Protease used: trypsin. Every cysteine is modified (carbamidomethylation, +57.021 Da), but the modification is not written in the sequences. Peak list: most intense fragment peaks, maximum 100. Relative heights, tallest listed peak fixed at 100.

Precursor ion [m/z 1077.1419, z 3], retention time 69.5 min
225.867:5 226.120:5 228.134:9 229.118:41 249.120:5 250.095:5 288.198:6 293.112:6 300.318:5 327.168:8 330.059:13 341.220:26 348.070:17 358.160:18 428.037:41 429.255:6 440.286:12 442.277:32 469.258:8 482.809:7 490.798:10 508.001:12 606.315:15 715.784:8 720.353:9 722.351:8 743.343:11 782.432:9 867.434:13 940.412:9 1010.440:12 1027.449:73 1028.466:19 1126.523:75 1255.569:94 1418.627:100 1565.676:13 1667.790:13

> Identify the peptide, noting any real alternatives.
DLELGGHM(+15.99)ASYQSSATFYEVCFNHFFR (secure, 99%)

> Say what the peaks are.
228.134 is internal-LGG | 229.118 is b2 | 293.112 is internal-YE | 358.160 is b3 | 469.258 is y3 | 606.315 is y4 | 720.353 is y5 | 722.351 is b7 | 867.434 is y6 | 940.412 is b9 | 1010.440 is y7-NH3 | 1027.449 is b10 | 1126.523 is y8 | 1255.569 is y9 | 1418.627 is y10 | 1565.676 is y11

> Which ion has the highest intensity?
Identity of m/z 1418.627: y10 - the last 10 residues (YEVCFNHFFR), charge 1+.